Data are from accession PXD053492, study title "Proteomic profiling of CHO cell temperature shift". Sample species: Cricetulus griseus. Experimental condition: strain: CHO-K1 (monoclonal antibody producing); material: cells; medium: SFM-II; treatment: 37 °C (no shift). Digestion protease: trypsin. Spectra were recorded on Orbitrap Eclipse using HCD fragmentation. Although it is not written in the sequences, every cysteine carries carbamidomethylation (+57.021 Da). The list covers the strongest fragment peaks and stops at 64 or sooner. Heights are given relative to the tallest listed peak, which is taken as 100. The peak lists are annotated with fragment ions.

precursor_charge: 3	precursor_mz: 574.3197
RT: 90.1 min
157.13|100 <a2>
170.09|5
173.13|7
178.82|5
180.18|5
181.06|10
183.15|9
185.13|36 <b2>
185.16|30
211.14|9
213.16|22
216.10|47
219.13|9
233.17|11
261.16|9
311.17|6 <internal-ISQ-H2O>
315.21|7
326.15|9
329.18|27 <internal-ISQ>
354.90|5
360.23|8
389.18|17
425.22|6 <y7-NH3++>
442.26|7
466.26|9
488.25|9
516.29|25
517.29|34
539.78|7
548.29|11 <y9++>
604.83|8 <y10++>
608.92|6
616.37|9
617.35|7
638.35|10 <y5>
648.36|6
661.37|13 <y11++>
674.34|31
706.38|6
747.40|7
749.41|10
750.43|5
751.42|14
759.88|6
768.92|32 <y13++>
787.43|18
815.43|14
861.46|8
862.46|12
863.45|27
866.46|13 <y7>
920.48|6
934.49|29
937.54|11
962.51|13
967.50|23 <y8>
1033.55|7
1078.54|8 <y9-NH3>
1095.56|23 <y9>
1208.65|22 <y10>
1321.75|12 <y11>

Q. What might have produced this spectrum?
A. AISQLLQTDLSEFKK (prob. 0.99)

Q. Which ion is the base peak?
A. m/z 157.13 is assigned as a2, that is, the first 2 residues (AI), charge 1+, minus CO.

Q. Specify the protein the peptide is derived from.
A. Protein phosphatase 1F (Ppm1f, G3HFY1), residues 82 to 96; it is shared, with other genes numbering 1.

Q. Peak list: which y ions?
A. y5, y7, y8, y9, y10, y11 and y13.

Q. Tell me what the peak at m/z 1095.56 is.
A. The ion y9 accounts for m/z 1095.56: the last 9 residues (QTDLSEFKK), charge 1+.